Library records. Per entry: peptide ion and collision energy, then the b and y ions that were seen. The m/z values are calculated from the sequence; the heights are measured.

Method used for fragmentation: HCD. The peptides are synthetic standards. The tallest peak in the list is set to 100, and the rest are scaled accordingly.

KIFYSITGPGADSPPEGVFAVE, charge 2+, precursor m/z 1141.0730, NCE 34
148.060 = 36% [y1+]
242.186 = 9% [b2+]
247.129 = 100% [y2+]
389.255 = 20% [b3+]
465.234 = 28% [y4+]
552.318 = 31% [b4+]
639.350 = 27% [b5+]
669.340 = 12% [b13++]
717.867 = 11% [b14++]
752.434 = 56% [b6+]
830.914 = 6% [b16++]
847.420 = 14% [y8+]
853.482 = 50% [b7+]
859.425 = 23% [b17++]
908.959 = 14% [b18++]
910.503 = 39% [b8+]
944.472 = 92% [y9+]
982.494 = 8% [b19++]
1007.556 = 6% [b9+]
1031.504 = 7% [y10+]
1064.578 = 7% [b10+]
1135.615 = 21% [b11+]
1250.642 = 24% [b12+]
1337.674 = 44% [b13+]

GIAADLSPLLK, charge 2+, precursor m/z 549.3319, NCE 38
147.113 = 24% [y1+]
171.113 = 100% [b2+]
242.150 = 53% [b3+]
260.197 = 34% [y2+]
470.334 = 89% [y4+]
557.366 = 37% [y5+]
670.450 = 19% [y6+]
785.477 = 49% [y7+]
856.514 = 35% [y8+]
927.551 = 46% [y9+]

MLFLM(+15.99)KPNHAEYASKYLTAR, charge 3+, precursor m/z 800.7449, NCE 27
245.132 = 79% [b2+]
392.200 = 43% [b3+]
623.351 = 31% [y5+]
664.828 = 34% [b11++]
746.360 = 24% [b12++]
780.415 = 100% [b6+]
781.878 = 23% [b13++]
810.910 = 90% [y14++]
838.478 = 35% [y7+]
874.958 = 62% [y15++]
909.515 = 31% [y8+]
948.475 = 84% [y16++]
1005.017 = 42% [y17++]
1072.579 = 38% [y9+]
1078.552 = 93% [y18++]
1135.094 = 25% [y19++]
1201.621 = 37% [y10+]

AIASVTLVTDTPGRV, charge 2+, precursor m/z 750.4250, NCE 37
185.128 = 82% [b2+]
256.166 = 26% [b3+]
274.187 = 2% [y2+]
331.209 = 2% [y3+]
343.198 = 14% [b4+]
428.262 = 41% [y4+]
442.266 = 2% [b5+]
529.309 = 100% [y5+]
543.314 = 4% [b6+]
644.336 = 16% [y6+]
656.398 = 1% [b7+]
745.384 = 64% [y7+]
844.452 = 56% [y8+]
957.536 = 28% [y9+]
1058.584 = 68% [y10+]
1157.652 = 12% [y11+]
1226.663 = 2% [b13+]
1244.684 = 15% [y12+]
1315.722 = 16% [y13+]

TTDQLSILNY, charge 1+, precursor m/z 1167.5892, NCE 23
203.103 = 1% [b2+]
296.124 = 7% [y2+]
318.130 = 1% [b3+]
409.208 = 7% [y3+]
446.188 = 15% [b4+]
522.292 = 6% [y4+]
559.272 = 51% [b5+]
609.324 = 29% [y5+]
646.304 = 39% [b6+]
722.408 = 13% [y6+]
759.388 = 100% [b7+]
850.467 = 6% [y7+]
872.472 = 97% [b8+]
965.494 = 4% [y8+]
986.515 = 53% [b9+]

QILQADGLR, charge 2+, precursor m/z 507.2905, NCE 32
175.119 = 10% [y1+]
242.150 = 25% [b2+]
288.203 = 1% [y2+]
330.177 = 3% [y6++]
345.224 = 50% [y3+]
355.234 = 5% [b3+]
386.719 = 3% [y7++]
460.251 = 18% [y4+]
531.289 = 60% [y5+]
659.347 = 54% [y6+]
772.431 = 100% [y7+]
885.515 = 6% [y8+]

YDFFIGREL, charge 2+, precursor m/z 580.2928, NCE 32
132.102 = 13% [y1+]
279.098 = 76% [b2+]
426.166 = 23% [b3+]
474.267 = 87% [y4+]
587.351 = 97% [y5+]
734.420 = 100% [y6+]
881.488 = 69% [y7+]
996.515 = 53% [y8+]

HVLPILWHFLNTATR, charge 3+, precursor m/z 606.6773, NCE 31
175.119 = 9% [y1+]
237.135 = 82% [b2+]
347.204 = 3% [y3+]
350.219 = 30% [b3+]
448.251 = 9% [y4+]
480.257 = 43% [y8++]
498.793 = 31% [b8++]
560.355 = 17% [b5+]
562.294 = 26% [y5+]
572.327 = 9% [b9++]
573.296 = 17% [y9++]
628.869 = 2% [b10++]
629.838 = 20% [y10++]
673.440 = 33% [b6+]
675.378 = 61% [y6+]
686.380 = 7% [y11++]
734.907 = 80% [y12++]
736.414 = 2% [b12++]
791.449 = 77% [y13++]
822.447 = 100% [y7+]
822.456 = 100% [b14++]
840.983 = 15% [y14++]
859.519 = 33% [b7+]
959.506 = 65% [y8+]
1145.585 = 29% [y9+]
1258.669 = 9% [y10+]
1371.753 = 2% [y11+]
1468.806 = 2% [y12+]

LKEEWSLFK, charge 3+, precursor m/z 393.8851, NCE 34
147.113 = 67% [y1+]
242.186 = 11% [b2+]
247.652 = 1% [y4++]
294.181 = 100% [y2+]
343.679 = 1% [b5++]
371.229 = 8% [b3+]
387.195 = 7% [b6++]
407.265 = 24% [y3+]
494.297 = 48% [y4+]
500.271 = 5% [b4+]
533.782 = 3% [y8++]
680.377 = 5% [y5+]
773.383 = 5% [b6+]
809.419 = 3% [y6+]
938.462 = 4% [y7+]

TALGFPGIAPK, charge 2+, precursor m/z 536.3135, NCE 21
147.113 = 1% [y1+]
173.092 = 87% [b2+]
244.166 = 14% [y2+]
286.176 = 37% [b3+]
291.684 = 1% [y6++]
315.203 = 14% [y3+]
343.198 = 13% [b4+]
365.218 = 5% [y7++]
428.287 = 1% [y4+]
450.271 = 91% [y9++]
485.308 = 2% [y5+]
485.790 = 6% [y10++]
490.266 = 24% [b5+]
582.361 = 81% [y6+]
587.319 = 1% [b6+]
644.340 = 1% [b7+]
729.429 = 21% [y7+]
757.424 = 5% [b8+]
786.451 = 100% [y8+]
828.461 = 7% [b9+]
899.535 = 74% [y9+]
925.514 = 1% [b10+]
970.572 = 2% [y10+]

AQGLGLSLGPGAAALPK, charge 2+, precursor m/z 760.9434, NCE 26
147.113 = 31% [y1+]
200.103 = 33% [b2+]
244.166 = 76% [y2+]
257.124 = 53% [b3+]
357.250 = 19% [y3+]
370.208 = 24% [b4+]
391.232 = 6% [y9++]
427.230 = 13% [b5+]
428.287 = 7% [y4+]
491.290 = 36% [y11++]
499.324 = 7% [y5+]
540.314 = 16% [b6+]
627.346 = 12% [b7+]
724.435 = 41% [y8+]
725.425 = 10% [y16++]
781.457 = 100% [y9+]
797.452 = 12% [b9+]
894.541 = 32% [y10+]
981.573 = 97% [y11+]
1094.657 = 20% [y12+]
1151.678 = 58% [y13+]
1321.784 = 18% [y15+]

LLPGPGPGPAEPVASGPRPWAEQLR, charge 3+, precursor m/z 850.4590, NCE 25
175.119 = 11% [y1+]
227.175 = 42% [b2+]
324.228 = 4% [b3+]
381.250 = 7% [b4+]
416.262 = 4% [y3+]
535.324 = 15% [b6+]
605.328 = 3% [y10++]
782.423 = 29% [y14++]
846.944 = 9% [y15++]
930.989 = 34% [y17++]
959.500 = 16% [y18++]
1008.026 = 100% [y19++]
1036.537 = 23% [y20++]
1085.064 = 37% [y21++]
1113.574 = 44% [y22++]
1162.101 = 64% [y23++]

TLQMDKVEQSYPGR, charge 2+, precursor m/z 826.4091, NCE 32
175.119 = 12% [y1+]
215.139 = 31% [b2+]
232.140 = 6% [y2+]
329.193 = 71% [y3+]
343.198 = 49% [b3+]
474.238 = 12% [b4+]
492.257 = 21% [y4+]
532.280 = 12% [y9++]
579.289 = 32% [y5+]
589.265 = 13% [b5+]
589.794 = 7% [y10++]
655.314 = 17% [y11++]
707.347 = 43% [y6+]
710.842 = 73% [b12++]
717.360 = 7% [b6+]
719.343 = 46% [y12++]
775.885 = 15% [y13++]
816.428 = 22% [b7+]
836.390 = 100% [y7+]
935.458 = 86% [y8+]
945.471 = 12% [b8+]
1063.553 = 62% [y9+]
1073.530 = 4% [b9+]
1160.562 = 4% [b10+]
1178.580 = 63% [y10+]
1309.620 = 58% [y11+]
1323.625 = 5% [b11+]
1420.678 = 7% [b12+]
1437.679 = 20% [y12+]